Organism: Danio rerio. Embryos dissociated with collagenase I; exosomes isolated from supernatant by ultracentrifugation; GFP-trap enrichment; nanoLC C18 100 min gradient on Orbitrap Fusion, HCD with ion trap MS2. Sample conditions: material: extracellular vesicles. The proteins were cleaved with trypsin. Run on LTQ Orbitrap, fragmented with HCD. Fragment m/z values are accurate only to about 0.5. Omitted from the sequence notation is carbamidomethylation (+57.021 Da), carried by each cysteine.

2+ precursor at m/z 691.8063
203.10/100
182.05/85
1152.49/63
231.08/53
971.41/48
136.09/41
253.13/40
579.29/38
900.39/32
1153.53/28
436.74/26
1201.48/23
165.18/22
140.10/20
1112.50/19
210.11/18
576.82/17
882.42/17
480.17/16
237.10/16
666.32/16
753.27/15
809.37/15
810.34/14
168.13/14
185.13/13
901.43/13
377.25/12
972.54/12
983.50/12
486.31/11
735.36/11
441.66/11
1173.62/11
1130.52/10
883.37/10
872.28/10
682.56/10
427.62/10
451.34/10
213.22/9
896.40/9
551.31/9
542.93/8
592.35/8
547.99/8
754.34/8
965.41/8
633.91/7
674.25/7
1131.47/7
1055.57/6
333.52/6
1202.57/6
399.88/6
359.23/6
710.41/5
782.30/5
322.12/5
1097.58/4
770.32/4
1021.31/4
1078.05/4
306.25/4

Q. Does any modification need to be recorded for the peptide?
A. No modification to report.

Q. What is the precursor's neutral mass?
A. Neutral mass: 1381.598 Da; formula: (m/z − 1.00728) × 2.

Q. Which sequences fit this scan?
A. TEPNMHVSSFAY
Reliability: 99%

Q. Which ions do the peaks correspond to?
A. {"136.09": "immonium Y", "182.05": "y1", "203.10": "a2", "231.08": "b2", "253.13": "y2", "576.82": "y10++", "710.41": "b6", "809.37": "b7", "810.34": "y7", "896.40": "b8", "965.41": "b9-H2O", "983.50": "b9", "1055.57": "y9", "1112.50": "b10-H2O", "1130.52": "b10", "1131.47": "b10 isotope", "1152.49": "y10", "1153.53": "y10 isotope", "1201.48": "b11", "1202.57": "b11 isotope"}

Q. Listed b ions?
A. b2, b6, b7, b8, b9, b10 and b11.

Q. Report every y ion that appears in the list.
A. y1, y2, y7, y9 and y10.

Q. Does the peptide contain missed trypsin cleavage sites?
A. Count: 0.

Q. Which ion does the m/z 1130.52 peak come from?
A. Assignment for m/z 1130.52: b10, i.e. the first 10 residues (TEPNMHVSSF), charge 1+.